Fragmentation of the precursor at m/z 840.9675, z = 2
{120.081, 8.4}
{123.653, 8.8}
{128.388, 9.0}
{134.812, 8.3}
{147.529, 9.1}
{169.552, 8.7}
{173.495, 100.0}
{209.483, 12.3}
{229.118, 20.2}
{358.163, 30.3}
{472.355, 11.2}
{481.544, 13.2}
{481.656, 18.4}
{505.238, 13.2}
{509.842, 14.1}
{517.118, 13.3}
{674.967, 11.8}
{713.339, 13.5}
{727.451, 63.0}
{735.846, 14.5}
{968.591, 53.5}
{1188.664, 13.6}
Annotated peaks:
m/z 727.451: y7
m/z 968.591: y9
m/z 229.118: b2
m/z 358.163: b3
m/z 713.339: b6
Possible sequences:
  [Formyl]-SLEQNIQLPAALLSR: 0.35
  S[Formyl]LEQNIQLPAALLSR: 0.05
These differ only in where the modification sits.
Observed mass: 1679.920 Da

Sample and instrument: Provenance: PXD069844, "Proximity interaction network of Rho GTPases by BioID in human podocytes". Material from Homo sapiens was analysed. Sample conditions: material: immortalized podocytes, streptavidin pulldown. The proteins were cleaved with trypsin. Instrument used: Orbitrap Fusion.